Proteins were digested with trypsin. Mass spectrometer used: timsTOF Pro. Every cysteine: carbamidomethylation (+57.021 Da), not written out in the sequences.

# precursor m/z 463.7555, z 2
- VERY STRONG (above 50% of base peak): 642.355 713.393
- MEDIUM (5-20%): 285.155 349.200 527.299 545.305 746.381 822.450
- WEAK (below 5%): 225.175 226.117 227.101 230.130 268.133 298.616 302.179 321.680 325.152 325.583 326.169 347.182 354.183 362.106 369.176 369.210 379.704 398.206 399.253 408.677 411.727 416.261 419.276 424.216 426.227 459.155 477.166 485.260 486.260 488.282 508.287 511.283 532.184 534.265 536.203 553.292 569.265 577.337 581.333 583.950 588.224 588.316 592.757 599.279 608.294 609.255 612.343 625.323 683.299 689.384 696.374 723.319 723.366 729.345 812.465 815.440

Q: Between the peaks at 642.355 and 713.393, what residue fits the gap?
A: The gap amounts to 71.038; the matching residue is alanine (A) at residue mass 71.037.

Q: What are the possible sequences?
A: NVAPEVAAR
How sure: firm, 99%

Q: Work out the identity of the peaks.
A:
mz,ion
227.101,internal-PE
285.155,b3
321.680,y6++
326.169,internal-PEV
416.261,y4
545.305,y5
642.355,y6
713.393,y7
812.465,y8

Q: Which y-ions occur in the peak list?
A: y4, y5, y6, y7 and y8.